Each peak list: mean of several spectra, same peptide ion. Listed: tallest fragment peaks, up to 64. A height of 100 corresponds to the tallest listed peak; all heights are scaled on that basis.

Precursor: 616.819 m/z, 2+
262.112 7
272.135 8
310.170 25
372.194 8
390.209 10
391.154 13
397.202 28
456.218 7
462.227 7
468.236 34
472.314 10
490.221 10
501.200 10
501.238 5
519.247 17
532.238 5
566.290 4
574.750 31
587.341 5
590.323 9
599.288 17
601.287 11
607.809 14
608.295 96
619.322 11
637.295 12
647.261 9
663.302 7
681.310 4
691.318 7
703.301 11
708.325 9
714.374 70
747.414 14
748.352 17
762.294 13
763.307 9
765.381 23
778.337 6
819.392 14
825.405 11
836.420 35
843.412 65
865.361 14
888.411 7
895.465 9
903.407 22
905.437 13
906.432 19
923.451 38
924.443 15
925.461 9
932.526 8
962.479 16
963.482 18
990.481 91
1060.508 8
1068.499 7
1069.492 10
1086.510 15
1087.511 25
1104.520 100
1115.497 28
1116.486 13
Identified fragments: int NF 262.11; y2 310.17; b3-H2O 372.19; b3 390.21; int NFE 391.15; y3 397.20; b8²⁺ 462.23; y4 468.24; int NFEV 490.22; b4-H2O 501.24; b4 519.25; b5-NH3 601.29; prec-H2O²⁺ 607.81; prec-NH3²⁺ 608.30; y6 714.37; b6-NH3 748.35; b6 765.38; b7-NH3 819.39; y7-H2O 825.41; b7 836.42; y7 843.41; a8 895.47; b8-H2O 905.44; b8-NH3 906.43; b8 923.45; b8 M+1 924.44; b8 M+2 925.46; y8 990.48; b9-H2O 1068.50; b9-NH3 1069.49; b9 1086.51; y9 1104.52
Candidate: KNFEVFASYK (99%)
Modifications: none; Formula: C59H85N13O16; Theoretical neutral mass: 1231.6237 Da; Matched intensity: 69%

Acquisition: The material is from Zea mays. Fragmentation: CID.